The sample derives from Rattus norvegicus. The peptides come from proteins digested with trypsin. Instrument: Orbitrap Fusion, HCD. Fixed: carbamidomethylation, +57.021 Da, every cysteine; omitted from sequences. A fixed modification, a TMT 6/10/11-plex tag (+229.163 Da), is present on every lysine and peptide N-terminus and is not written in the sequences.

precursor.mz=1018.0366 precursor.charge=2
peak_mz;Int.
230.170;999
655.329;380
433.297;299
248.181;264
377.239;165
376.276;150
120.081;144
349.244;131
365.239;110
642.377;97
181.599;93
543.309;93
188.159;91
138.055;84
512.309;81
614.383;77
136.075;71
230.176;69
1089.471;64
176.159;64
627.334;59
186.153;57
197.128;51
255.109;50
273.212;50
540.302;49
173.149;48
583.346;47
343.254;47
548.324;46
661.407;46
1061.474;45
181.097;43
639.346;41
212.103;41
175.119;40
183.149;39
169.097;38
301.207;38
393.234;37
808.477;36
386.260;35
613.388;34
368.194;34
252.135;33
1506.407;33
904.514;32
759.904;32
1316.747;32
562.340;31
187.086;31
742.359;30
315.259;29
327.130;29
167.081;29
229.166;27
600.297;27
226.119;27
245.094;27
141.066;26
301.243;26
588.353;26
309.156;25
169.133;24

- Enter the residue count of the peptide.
  It has 14 residues.

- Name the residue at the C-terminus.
  K, lysine.

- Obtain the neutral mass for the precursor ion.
  (m/z − 1.00728) × 2 = 2034.059 Da.

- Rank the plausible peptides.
  - FYDPM[Oxidation]AGTVFLDGK	99%

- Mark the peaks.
  230.170 [intact tag], 655.329 [b3], 433.297 [y2], 377.239 [b1], 376.276 [y1], 120.081 [Imm-F], 349.244 [a1], 512.309 [a2], 136.075 [Imm-Y], 627.334 [a3], 540.302 [b2], 548.324 [y3], 661.407 [y4], 808.477 [y5], 1316.747 [y11-CH4SO]

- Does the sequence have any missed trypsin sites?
  It has none.

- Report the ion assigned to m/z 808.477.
  The peak at m/z 808.477 is the ion y5, which here means the last 5 residues (FLDGK), charge 1+.